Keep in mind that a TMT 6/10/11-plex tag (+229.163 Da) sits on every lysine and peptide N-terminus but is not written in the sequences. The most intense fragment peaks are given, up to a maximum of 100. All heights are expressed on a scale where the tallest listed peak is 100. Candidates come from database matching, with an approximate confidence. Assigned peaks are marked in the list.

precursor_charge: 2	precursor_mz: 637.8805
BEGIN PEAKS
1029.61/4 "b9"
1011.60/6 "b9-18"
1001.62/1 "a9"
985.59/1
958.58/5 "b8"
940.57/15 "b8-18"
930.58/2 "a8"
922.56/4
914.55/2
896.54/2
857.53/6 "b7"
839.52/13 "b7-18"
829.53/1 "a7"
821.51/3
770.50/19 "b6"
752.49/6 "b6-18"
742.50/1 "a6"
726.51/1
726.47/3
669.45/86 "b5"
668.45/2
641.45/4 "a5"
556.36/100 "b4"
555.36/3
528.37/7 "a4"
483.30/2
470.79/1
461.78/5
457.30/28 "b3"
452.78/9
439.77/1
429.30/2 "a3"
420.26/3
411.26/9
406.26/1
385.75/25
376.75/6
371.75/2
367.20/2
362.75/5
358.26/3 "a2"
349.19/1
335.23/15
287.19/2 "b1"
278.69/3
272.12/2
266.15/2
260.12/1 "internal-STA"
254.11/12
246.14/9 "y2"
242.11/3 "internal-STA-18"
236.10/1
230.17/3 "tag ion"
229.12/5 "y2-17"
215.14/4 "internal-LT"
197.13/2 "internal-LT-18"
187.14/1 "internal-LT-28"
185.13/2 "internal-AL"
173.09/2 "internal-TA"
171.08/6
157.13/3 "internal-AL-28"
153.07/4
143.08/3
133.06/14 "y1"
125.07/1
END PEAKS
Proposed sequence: GVAVLTSTALN (99%)
Theoretical neutral mass: 1273.7445 Da
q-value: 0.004
Protein's organism: Drosophila melanogaster
Precursor neutral mass: 1273.746 Da
Order taken from the database: V2-A3

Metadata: The biological source of the sample is Drosophila melanogaster. Recorded for this sample: run type: fraction series; strain: w1118; material: thorax (skeletal muscle), male; mixed conditions: age 1 week and 8 weeks; fraction: 1. Digestion enzyme: trypsin. Instrument: Orbitrap Fusion; fragmentation: HCD.